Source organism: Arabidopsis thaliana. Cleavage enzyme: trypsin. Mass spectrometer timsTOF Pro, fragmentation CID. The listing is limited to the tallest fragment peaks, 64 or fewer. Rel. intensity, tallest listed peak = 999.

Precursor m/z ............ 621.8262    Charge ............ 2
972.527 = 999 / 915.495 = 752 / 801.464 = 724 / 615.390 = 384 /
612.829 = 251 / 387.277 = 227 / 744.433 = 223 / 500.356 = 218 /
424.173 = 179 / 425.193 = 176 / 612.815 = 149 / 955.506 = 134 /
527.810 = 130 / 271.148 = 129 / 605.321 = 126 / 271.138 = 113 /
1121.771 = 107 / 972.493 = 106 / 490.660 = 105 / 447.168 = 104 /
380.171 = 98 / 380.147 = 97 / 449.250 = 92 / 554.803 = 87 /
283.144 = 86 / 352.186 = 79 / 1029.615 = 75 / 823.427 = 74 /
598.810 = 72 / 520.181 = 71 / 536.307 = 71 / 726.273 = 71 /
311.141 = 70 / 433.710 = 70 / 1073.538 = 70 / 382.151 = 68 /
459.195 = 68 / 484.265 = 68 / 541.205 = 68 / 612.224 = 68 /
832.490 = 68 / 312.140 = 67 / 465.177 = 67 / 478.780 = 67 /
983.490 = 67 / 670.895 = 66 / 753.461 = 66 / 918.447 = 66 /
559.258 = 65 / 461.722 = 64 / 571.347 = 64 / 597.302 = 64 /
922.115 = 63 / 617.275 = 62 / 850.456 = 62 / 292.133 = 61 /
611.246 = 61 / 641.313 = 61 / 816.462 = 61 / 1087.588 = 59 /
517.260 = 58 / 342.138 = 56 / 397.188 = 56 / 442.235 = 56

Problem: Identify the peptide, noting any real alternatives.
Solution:
* GNVGNGEDILVR (prob. 99%)

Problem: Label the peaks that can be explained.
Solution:
| m/z | ion |
|---|---|
| 387.277 | y3 |
| 500.356 | y4 |
| 615.390 | y5 |
| 744.433 | y6 |
| 801.464 | y7 |
| 915.495 | y8 |
| 972.527 | y9 |
| 536.307 | y10^2+ |
| 271.138 | b3 |
| 449.250 | y8-H2O^2+ |
| 955.506 | y9-NH3 |
| 311.141 | b4-NH3 |
| 611.246 | b7-NH3 |
| 726.273 | b8-NH3 |
| 612.815 | precursor-H2O^2+ |

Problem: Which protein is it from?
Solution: Monofunctional riboflavin biosynthesis protein RIBA 3, chloroplastic (RIBA3, Q9FN89), residues 342 to 353; number of other genes with the same peptide: 2.

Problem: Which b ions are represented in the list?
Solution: b3.

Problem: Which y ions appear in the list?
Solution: y3, y4, y5, y6, y7, y8, y9 and y10.